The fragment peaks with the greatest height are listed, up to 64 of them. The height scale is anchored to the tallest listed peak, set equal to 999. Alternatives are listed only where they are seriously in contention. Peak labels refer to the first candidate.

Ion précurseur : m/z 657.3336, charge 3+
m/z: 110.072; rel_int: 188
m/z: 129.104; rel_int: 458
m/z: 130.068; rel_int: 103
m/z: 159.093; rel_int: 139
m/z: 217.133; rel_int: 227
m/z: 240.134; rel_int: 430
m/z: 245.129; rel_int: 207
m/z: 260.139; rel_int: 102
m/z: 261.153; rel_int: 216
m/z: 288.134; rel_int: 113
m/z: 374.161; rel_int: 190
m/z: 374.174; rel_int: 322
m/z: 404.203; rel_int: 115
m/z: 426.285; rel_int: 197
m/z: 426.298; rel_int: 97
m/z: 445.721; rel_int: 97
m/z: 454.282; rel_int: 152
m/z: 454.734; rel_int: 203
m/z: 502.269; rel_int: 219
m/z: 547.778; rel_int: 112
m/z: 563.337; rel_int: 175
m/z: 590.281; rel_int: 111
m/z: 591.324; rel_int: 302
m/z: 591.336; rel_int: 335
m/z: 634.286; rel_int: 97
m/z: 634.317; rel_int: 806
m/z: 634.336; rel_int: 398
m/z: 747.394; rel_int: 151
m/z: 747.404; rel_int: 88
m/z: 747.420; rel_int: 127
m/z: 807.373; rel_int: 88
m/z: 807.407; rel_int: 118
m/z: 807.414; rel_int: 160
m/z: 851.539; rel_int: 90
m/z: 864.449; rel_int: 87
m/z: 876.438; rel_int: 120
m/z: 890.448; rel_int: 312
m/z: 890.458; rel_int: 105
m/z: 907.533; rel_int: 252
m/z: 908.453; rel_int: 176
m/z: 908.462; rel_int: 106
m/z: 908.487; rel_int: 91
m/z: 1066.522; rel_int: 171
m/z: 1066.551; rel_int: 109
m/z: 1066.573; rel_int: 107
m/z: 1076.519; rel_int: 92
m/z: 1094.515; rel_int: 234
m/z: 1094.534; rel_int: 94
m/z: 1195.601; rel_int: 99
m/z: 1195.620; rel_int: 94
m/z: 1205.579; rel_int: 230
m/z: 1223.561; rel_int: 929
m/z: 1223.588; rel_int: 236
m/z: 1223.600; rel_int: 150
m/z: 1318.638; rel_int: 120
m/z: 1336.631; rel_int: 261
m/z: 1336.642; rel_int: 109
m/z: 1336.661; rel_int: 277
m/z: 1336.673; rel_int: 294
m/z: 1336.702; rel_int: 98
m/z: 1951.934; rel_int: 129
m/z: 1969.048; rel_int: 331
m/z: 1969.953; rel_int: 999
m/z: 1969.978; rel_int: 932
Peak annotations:
y2	261.15
y5	634.32
y6	747.40
y7	876.44
b4	454.28
b5	591.34
b7	807.41
b7²⁺	404.20
b8	908.46
b8²⁺	454.73
b9	1094.53
b9²⁺	547.78
b10	1223.59
b11	1336.66
b8-H2O	890.45
b8-H2O²⁺	445.72
b9-H2O	1076.52
b10-H2O	1205.58
b11-H2O	1318.64
a4	426.29
a5	563.34
precursor	1969.98
internal PFE	374.17
internal PFEK	502.27
imm. H	110.07
imm. W	159.09
Proposed sequence: RPSLHSETWEIPFEKN (0.99)
Share of listed intensity explained: 42%
Bonds covered: 8 of 15
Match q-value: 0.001
Source protein: Integrin alpha-L (ITGAL, P20701)
Species: Homo sapiens
Neutral mass: 1968.979 Da
Order taken from the database: R1-L4, S6-E7, P12-E14, K15-N16

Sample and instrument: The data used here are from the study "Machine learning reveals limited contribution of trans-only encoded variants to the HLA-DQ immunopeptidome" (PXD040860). The origin of the sample is Homo sapiens. Sample conditions: run type: fraction series; strain: IHW09084; material: HLA-homozygous B lymphoblastoid cells; medium: RPMI with 15% fetal bovine serum and sodium pyruvate; extract: HLA-DQ-bound peptides (SPVL3 antibody affinity eluate); fraction: RP-HPLC fraction 22. No digest: the peptides were measured without adding a protease. Instrument | TripleTOF 5600.